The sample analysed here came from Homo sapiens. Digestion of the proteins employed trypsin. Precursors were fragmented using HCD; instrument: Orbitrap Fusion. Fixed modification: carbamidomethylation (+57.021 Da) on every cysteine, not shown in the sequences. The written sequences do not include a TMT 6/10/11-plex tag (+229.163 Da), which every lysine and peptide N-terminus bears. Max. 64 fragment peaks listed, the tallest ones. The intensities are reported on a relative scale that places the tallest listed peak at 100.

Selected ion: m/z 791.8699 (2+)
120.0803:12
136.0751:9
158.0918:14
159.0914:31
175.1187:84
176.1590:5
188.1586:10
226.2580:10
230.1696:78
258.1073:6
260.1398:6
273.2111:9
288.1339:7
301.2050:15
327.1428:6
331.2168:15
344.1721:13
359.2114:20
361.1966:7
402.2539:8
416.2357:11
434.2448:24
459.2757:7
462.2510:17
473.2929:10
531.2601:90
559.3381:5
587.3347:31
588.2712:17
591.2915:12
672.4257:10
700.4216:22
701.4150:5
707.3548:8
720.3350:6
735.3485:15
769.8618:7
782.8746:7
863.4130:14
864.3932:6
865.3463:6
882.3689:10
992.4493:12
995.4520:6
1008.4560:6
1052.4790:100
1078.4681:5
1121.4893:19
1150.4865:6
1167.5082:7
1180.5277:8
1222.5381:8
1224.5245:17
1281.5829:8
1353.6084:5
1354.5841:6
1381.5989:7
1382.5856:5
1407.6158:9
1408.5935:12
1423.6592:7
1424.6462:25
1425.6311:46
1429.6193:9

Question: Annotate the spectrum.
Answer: y1 (175.1187), y2 (361.1966), y3 (462.2510), y4 (591.2915), y5 (720.3350), y7 (995.4520), y8 (1052.4790), y9 (1167.5082), y10 (1224.5245), b1 (359.2114), b2 (416.2357), b3 (531.2601), b4 (588.2712), b5 (735.3485), b6 (863.4130), b7 (992.4493), b8 (1121.4893), b9 (1222.5381), y1-NH3 (158.0918), y2-NH3 (344.1721), y9-NH3 (1150.4865), a1 (331.2168), a5 (707.3548), parent-H2O 2+ (782.8746), internal QE (258.1073), internal TW-CO (260.1398), internal TW (288.1339), Imm-F (120.0803), Imm-W (159.0914), whole tag (230.1696)

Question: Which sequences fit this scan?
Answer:
1) EGN(deam)GFQEETWR - 99%